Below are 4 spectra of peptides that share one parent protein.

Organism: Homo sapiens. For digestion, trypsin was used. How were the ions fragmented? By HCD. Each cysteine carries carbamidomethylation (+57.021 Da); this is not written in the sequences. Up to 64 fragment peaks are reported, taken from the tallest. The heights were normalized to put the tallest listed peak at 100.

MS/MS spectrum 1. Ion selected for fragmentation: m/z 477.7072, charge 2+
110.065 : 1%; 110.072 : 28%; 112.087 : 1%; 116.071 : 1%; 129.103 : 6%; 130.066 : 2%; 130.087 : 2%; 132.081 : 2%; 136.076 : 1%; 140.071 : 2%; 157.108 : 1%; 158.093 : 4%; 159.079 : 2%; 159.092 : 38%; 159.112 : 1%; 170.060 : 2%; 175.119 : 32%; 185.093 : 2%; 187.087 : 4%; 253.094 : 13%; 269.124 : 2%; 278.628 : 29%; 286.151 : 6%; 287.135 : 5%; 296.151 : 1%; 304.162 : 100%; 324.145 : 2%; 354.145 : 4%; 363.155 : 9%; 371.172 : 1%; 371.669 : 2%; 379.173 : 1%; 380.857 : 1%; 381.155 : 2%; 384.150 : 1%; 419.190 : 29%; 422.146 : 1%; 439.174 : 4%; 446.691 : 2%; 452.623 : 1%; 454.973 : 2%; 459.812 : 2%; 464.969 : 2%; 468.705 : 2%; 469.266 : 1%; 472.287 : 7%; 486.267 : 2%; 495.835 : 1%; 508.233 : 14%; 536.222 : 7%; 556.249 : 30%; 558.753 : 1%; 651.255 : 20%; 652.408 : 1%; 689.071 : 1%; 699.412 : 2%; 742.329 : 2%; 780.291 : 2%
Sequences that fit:
#1 (pyro)-QTWHDER: near certain, 99%
Peak annotations:
ion	m/z
y2	304.162
W immonium	159.092
y1	175.119
y4	556.249
y3	419.190
y4 2+	278.628
H immonium	110.072
b5	651.255
a4	508.233
internal-HD	253.094
y5-NH3 2+	363.155
b4	536.222
y2-H2O	286.151
y2-NH3	287.135
y1-NH3	158.093
internal-WHD	439.174
b6	780.291
a2	185.093
y5	742.329
y5 2+	371.669
parent-H2O 2+	468.705
b3-H2O	381.155
internal-WH	324.145
R-NH3 immonium	112.087
a3	371.172
y1-H2O	157.108
internal-WH-CO	296.151

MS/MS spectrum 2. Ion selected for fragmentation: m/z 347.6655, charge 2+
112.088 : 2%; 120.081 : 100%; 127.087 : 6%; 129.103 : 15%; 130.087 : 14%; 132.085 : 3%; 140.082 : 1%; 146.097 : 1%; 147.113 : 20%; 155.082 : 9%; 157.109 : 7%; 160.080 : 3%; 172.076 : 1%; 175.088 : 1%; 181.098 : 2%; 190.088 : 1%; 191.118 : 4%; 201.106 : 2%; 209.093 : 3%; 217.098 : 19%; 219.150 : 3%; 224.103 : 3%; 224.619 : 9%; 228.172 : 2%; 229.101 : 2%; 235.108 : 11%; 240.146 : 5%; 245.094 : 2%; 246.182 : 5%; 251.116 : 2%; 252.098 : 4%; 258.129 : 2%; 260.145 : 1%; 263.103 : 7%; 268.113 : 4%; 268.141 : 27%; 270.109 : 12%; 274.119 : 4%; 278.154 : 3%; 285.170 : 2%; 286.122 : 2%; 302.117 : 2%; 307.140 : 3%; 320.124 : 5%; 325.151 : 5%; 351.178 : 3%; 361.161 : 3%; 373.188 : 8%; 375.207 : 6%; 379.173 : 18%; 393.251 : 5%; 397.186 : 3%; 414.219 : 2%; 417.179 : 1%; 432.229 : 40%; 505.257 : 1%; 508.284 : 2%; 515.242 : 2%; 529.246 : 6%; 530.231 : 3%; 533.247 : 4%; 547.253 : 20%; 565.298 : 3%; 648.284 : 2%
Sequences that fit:
#1 FDGPMK: near certain, 98%
Peak annotations:
ion	m/z
F immonium	120.081
y4	432.229
y5	547.253
y1	147.113
y1-H2O	129.103
y1-NH3	130.087
internal-DGP	270.109
a2	235.108
internal-GP	155.082
b2	263.103
y3	375.207
y5-H2O	529.246
internal-GP-CO	127.087
b3	320.124
y5-NH3	530.231
y2	278.154
internal-GPM	286.122
internal-PM-CO	201.106
y4-H2O	414.219
internal-PM	229.101
b3-H2O	302.117
b2-H2O	245.094
y2-H2O	260.145
b4	417.179

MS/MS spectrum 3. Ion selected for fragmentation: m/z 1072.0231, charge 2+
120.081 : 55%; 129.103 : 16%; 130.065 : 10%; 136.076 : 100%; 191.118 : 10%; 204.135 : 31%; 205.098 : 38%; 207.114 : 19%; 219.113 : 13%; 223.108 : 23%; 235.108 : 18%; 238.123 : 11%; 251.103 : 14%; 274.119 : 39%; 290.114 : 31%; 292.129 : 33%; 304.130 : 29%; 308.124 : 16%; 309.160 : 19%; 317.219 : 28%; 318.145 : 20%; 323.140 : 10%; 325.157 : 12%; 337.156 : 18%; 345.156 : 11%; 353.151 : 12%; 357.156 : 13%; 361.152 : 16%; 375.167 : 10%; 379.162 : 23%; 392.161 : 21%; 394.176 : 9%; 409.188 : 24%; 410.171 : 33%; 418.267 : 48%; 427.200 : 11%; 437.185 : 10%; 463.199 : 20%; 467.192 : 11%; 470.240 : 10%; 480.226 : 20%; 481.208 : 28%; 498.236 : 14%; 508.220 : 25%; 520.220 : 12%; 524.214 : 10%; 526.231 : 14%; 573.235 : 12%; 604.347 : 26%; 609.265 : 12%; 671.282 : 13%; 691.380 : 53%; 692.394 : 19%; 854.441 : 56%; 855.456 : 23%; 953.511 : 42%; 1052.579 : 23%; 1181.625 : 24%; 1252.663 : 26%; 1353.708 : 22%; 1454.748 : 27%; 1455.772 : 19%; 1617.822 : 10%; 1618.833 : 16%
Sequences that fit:
#1 FGSYAYTTAEVVYSWTLGK: near certain, 99%
Peak annotations:
ion	m/z
Y immonium	136.076
y7	854.441
F immonium	120.081
y6	691.380
y4	418.267
y8	953.511
b3-H2O	274.119
b2	205.098
b3	292.129
internal-GSY-H2O	290.114
y2	204.135
y3	317.219
y13	1454.748
y5	604.347
y11	1252.663
b5-H2O	508.220
y10	1181.625
y9	1052.579
internal-SY-CO	223.108
internal-GSYA	379.162
y12	1353.708
internal-YA-CO	207.114
internal-YA	235.108
y14 isotope	1618.833
internal-GSY	308.124
y1-H2O	129.103
internal-SY	251.103
b5	526.231
a5	498.236
b6-H2O	671.282
internal-SWT-H2O	357.156
internal-SWT	375.167
y14	1617.822
b4-H2O	437.185

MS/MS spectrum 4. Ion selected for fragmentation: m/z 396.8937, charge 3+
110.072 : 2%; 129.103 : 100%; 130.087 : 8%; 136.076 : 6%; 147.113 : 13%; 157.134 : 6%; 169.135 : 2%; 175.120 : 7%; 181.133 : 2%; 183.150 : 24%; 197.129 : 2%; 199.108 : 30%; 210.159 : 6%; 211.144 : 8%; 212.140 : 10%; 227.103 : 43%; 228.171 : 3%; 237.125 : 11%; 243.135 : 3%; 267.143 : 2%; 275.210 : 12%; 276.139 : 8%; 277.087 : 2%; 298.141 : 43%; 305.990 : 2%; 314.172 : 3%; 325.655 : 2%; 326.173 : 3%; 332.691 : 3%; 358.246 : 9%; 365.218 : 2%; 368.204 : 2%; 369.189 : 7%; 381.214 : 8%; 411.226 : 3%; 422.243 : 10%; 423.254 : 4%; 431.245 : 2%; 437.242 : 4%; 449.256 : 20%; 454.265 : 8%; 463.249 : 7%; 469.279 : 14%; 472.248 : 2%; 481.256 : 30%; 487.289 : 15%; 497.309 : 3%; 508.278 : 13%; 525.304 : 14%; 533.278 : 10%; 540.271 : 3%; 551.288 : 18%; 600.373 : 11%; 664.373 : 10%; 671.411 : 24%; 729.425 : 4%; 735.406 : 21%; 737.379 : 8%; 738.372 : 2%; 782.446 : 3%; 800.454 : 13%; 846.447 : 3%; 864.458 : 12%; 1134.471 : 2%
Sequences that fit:
#1 KVPEALEM(ox)KK: near certain, 99%
Peak annotations:
ion	m/z
y1-H2O	129.103
internal-PEA	298.141
y8 2+	481.256
y6-CH4SO	671.411
y6	735.406
y8-CH4SO 2+	449.256
y4	551.288
y4-CH4SO	487.289
b5	525.304
y1	147.113
y7-CH4SO	800.454
b5-NH3	508.278
y7	864.458
y2	275.210
y5-CH4SO	600.373
y3	422.243
y4-H2O	533.278
y5	664.373
y3-CH4SO	358.246
b2-NH3	211.144
y1-NH3	130.087
b4	454.265
b2-H2O	210.159
b4-NH3	437.242
a5	497.309
internal-PEAL	411.226
y7-H2O	846.447
b2	228.171
internal-PEALE	540.271
y5 2+	332.691
internal-VPE	326.173
internal-EAL	314.172
y8-H2O 2+	472.248
y4-H2O 2+	267.143
y6 2+	368.204

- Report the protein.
  Gamma-aminobutyric acid receptor subunit alpha-3 (GABRA3, P34903).

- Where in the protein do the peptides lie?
  QTWHDER (120-126), FDGPMK (129-134), FGSYAYTTAEVVYSWTLGK (209-227), KVPEALEMKK (373-382).

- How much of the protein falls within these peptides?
  9% coverage, from 42 of 492 residues.